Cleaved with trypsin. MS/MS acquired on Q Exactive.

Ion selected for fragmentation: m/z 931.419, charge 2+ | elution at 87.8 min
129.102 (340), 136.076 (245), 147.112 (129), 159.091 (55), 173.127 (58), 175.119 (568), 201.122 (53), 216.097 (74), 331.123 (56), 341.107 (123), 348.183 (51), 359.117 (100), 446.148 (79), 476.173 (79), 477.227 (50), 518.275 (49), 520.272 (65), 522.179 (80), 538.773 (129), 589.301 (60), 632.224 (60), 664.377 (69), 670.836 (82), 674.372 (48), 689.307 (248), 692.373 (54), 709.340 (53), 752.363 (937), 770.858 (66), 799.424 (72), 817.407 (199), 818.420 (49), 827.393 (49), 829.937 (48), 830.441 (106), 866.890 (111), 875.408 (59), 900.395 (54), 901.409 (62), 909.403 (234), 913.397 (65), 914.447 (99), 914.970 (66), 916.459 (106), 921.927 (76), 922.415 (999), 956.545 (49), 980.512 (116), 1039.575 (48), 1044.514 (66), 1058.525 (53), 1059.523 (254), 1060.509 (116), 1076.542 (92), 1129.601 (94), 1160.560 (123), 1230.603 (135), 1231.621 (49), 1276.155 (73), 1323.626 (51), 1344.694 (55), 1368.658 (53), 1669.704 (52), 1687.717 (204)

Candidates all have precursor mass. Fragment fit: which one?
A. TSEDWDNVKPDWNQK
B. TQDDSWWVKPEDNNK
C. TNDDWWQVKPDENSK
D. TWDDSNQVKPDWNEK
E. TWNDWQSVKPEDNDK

Choice C (TNDDWWQVKPDENSK). Match counts for b and y ions: 1 for A, 1 for B, 12 for C, 2 for D and 1 for E.

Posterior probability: 0.99
Identified fragments:
129.102: y1-H2O
147.112: y1
159.091: Imm-W
216.097: b2
331.123: b3
341.107: internal DEN-H2O
348.183: y3
359.117: internal DEN
446.148: b4
477.227: y4
632.224: b5
689.307: y6
817.407: y7
916.459: y8
922.415: parent-H2O(2+)
1044.514: y9
1230.603: y10